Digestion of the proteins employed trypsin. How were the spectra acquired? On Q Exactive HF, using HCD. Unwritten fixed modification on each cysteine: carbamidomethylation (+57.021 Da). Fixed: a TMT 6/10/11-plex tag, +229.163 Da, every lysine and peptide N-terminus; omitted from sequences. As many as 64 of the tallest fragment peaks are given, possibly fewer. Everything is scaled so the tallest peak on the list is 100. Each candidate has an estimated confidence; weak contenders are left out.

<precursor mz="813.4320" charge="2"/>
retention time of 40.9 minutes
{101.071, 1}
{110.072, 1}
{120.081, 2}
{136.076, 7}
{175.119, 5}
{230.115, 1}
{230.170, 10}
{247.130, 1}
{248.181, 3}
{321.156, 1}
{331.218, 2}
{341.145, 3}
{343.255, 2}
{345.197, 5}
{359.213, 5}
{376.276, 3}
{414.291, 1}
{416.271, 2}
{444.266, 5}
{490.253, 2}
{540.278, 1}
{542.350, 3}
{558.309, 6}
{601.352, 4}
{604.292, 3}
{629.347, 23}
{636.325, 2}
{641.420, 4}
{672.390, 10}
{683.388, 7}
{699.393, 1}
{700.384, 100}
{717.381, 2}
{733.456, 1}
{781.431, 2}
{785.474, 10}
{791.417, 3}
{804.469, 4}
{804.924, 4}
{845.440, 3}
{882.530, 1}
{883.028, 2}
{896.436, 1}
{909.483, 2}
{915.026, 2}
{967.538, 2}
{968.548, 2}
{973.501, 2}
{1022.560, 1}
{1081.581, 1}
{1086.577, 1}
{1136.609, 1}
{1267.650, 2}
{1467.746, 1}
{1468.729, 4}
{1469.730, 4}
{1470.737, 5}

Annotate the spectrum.
- 175.12: y1 +R
- 540.28: y4 +TTY
- 781.43: y6 +QL
- 909.48: y7 +Q
- 1022.56: y8 +I
- 1136.61: y9 +N
- 1267.65: y10 +M
- 359.21: b1 +E
- 490.25: b2 +M
- 604.29: b3 +N
- 717.38: b4 +I
- 845.44: b5 +Q
- 973.50: b6 +Q
- 1086.58: b7 +L
- 321.16: y2-NH3
- 331.22: a1
- 804.92: prec-NH3 2+
- 101.07: imm(Q)
- 136.08: imm(Y)
- 230.17: intact tag

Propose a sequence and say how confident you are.
EMNIQQLTTYR - almost certain, 99%

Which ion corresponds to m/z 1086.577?
m/z 1086.577 is labelled b7, which refers to the first 7 residues (EMNIQQL), charge 1+.

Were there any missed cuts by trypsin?
No missed cleavages.

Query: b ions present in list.
b1, b2, b3, b4, b5, b6 and b7.